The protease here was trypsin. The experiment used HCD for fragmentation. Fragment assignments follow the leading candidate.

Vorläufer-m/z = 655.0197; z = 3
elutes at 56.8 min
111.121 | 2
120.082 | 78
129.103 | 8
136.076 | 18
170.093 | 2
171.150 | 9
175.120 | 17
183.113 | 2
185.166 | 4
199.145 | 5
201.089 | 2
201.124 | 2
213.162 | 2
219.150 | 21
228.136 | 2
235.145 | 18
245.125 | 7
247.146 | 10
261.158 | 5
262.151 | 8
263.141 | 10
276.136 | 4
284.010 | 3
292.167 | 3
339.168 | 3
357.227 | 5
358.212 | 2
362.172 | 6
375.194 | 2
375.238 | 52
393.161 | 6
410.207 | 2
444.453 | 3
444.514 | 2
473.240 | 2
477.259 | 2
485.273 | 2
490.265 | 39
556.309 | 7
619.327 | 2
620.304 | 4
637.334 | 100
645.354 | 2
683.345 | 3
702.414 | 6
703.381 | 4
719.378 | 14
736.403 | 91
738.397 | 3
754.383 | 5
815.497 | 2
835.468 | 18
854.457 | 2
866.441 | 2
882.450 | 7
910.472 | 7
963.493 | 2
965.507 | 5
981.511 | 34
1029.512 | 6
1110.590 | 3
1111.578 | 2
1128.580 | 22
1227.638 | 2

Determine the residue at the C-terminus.
R (arginine).

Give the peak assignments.
y1 (175.120) | y2 (262.151) | y3 (375.238) | y4 (490.265) | y5 (637.334) | y6 (736.403) | y7 (835.468) | b2 (263.141) | b5 (683.345) | b6 (754.383) | b8 (910.472) | b9 (981.511) | b10 (1128.580) | b11 (1227.638) | y3-H2O (357.227) | y3-NH3 (358.212) | y4-NH3 (473.240) | y5-H2O (619.327) | y5-NH3 (620.304) | y6-NH3 (719.378) | y8-NH3 (965.507) | b9-H2O (963.493) | a2 (235.145) | int. VV-CO (171.150) | int. IS-H2O (183.113) | int. VV (199.145) | int. EA (201.089) | int. IS (201.124) | int. FV-CO (219.150) | int. AVG (228.136) | int. FV (247.146) | int. GAF (276.136) | int. YK (292.167) | int. VFD (362.172) | imm(F) (120.082) | imm(Y) (136.076)

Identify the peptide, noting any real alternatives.
- VYYKEAVGAFVVFDISR 99%

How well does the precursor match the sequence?
The error is +6.2 ppm, given a calculated m/z of 655.0156.